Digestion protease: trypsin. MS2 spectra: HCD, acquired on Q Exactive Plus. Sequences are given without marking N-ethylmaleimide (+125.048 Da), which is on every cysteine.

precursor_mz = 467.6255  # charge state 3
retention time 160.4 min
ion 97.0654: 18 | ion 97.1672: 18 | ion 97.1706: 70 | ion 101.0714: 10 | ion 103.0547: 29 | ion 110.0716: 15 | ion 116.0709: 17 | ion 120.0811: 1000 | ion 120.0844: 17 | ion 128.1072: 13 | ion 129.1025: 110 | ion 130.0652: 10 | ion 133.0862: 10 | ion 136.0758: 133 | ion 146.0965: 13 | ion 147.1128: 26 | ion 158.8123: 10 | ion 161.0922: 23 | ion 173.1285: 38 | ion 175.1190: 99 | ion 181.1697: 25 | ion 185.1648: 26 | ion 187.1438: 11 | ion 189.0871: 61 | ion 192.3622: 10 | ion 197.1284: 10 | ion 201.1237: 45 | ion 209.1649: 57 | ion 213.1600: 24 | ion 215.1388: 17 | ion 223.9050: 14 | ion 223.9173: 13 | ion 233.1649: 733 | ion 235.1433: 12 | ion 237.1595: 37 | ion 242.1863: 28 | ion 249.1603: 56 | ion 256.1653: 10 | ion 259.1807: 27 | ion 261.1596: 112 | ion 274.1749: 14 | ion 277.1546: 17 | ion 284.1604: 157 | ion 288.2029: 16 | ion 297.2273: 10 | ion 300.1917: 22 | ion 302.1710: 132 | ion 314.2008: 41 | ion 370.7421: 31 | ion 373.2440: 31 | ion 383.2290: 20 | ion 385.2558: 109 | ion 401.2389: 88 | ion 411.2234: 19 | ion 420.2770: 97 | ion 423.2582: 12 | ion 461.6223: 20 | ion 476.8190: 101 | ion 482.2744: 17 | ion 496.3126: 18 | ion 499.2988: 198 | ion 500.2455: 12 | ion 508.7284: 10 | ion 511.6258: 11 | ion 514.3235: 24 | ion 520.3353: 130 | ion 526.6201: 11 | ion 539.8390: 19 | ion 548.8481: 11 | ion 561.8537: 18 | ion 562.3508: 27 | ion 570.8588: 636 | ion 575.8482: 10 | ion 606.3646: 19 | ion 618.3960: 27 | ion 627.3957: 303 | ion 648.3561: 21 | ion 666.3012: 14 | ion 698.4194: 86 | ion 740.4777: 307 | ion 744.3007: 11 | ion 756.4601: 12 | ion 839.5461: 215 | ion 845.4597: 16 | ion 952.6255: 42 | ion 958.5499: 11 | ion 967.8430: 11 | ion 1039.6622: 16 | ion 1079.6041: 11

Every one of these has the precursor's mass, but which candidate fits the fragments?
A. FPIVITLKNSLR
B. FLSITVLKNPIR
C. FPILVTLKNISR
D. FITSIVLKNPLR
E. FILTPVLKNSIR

Select D (FITSIVLKNPLR).

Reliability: secure
Interpreted peaks: 175.1190 = y1 | 288.2029 = y2 | 385.2558 = y3 | 499.2988 = y4 | 627.3957 = y5 | 314.2008 = y5²⁺ | 740.4777 = y6 | 370.7421 = y6²⁺ | 839.5461 = y7 | 420.2770 = y7²⁺ | 952.6255 = y8 | 476.8190 = y8²⁺ | 1039.6622 = y9 | 520.3353 = y9²⁺ | 570.8588 = y10²⁺ | 261.1596 = b2 | 482.2744 = y4-NH3 | 561.8537 = y10-H2O²⁺ | 562.3508 = y10-NH3²⁺ | 618.3960 = y11-H2O²⁺ | 756.4601 = b7-H2O | 233.1649 = a2 | 461.6223 = precursor-H2O³⁺ | 161.0922 = internal TS-CO | 173.1285 = internal SI-CO | 185.1648 = internal IV-CO | 187.1438 = internal IT-CO | 189.0871 = internal TS | 197.1284 = internal IT-H2O | 201.1237 = internal SI | 213.1600 = internal IV | 215.1388 = internal IT | 242.1863 = internal LK | 284.1604 = internal ITS-H2O | 300.1917 = internal SIV | 302.1710 = internal ITS | 401.2389 = internal TSIV | 120.0811 = Imm-F